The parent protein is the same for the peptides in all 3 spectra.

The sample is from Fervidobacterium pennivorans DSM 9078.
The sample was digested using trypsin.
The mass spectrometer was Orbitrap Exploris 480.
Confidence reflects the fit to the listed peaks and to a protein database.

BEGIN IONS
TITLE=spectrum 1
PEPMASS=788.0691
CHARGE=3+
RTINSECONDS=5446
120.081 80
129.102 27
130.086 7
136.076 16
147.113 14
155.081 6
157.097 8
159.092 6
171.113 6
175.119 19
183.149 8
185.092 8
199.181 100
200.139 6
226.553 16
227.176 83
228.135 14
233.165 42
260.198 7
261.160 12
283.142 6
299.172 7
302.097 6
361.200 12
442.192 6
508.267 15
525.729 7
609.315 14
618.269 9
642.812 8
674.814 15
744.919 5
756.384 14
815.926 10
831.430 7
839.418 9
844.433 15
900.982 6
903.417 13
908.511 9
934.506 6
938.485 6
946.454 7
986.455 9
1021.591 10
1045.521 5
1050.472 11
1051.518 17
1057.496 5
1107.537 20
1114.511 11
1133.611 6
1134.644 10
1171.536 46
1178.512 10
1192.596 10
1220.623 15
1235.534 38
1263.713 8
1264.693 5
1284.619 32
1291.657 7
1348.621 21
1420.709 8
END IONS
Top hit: FLGDELGPIEVFVDRPMHYK
How sure: secure, 99%
Ions assigned:
120.081	Imm-F
233.165	a(2)
129.102	y(1)-H2O
1051.518	y(18)++
136.076	Imm-Y
844.433	b(15)++
147.113	y(1)
261.160	b(2)
1192.596	y(9)
815.926	y(13)++
1420.709	y(11)
130.086	y(1)-NH3
831.430	y(6)
1291.657	y(10)
946.454	y(7)
900.982	y(15)++
302.097	int. GDE
1045.521	y(8)
Probable second peptide in the scan: IIIGGAM(ox)M(ox)FTFWR, 2+, precursor 787.90. Ions: y(1) 175.119, b(2) 227.176, y(2) 361.200, y(3) 508.267, y(4) 609.315, y(5) 756.384, y(6) 903.417, y(9) 1178.512, y(10) 1235.534, y(11) 1348.621

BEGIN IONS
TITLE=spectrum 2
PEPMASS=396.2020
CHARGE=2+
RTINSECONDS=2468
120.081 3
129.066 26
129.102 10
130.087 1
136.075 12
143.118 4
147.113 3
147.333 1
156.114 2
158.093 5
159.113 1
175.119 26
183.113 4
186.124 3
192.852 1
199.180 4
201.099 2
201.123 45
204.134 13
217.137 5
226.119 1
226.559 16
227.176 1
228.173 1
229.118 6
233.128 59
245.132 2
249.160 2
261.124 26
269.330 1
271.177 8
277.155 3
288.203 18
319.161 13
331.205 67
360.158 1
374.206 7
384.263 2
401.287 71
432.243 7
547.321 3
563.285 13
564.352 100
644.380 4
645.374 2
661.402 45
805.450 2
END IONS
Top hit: DLMIDGK
How sure: secure, 99%
Ions assigned:
201.123	a(2)
319.161	y(3)
204.134	y(2)
563.285	y(5)
129.102	y(1)-H2O
432.243	y(4)
229.118	b(2)
147.113	y(1)
186.124	y(2)-H2O
130.087	y(1)-NH3
360.158	b(3)

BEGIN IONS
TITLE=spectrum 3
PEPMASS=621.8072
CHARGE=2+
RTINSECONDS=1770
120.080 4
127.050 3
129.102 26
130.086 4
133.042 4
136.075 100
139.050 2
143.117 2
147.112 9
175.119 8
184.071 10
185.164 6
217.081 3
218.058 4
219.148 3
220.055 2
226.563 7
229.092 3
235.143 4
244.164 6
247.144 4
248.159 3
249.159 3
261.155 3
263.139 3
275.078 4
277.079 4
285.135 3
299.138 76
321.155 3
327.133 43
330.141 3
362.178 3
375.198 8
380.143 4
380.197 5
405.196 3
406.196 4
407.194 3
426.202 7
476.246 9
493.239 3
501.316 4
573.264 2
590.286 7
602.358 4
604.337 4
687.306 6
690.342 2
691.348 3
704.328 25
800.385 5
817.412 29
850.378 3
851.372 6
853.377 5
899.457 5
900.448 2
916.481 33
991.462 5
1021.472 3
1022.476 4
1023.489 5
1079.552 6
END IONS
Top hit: YYVINNTNNK
How sure: secure, 99%
Ions assigned:
136.075	Imm-Y
299.138	a(2)
327.133	b(2)
916.481	y(8)
817.412	y(7)
129.102	y(1)-H2O
704.328	y(6)
476.246	y(4)
147.112	y(1)
375.198	y(3)
590.286	y(5)
426.202	b(3)
1079.552	y(9)
687.306	y(6)-NH3
800.385	y(7)-NH3
899.457	y(8)-NH3
235.143	int. YV-CO
130.086	y(1)-NH3
229.092	int. NN
261.155	y(2)
263.139	int. YV
330.141	int. NNT
573.264	y(5)-NH3

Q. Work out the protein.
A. Transcriptional regulator (Ferpe_2047, H9UF01).

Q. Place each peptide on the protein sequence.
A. DLMIDGK (80-86), FLGDELGPIEVFVDRPMHYK (125-144), YYVINNTNNK (280-289).

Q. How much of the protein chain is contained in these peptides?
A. The peptides cover 37 of the 396 residues, i.e. 9%.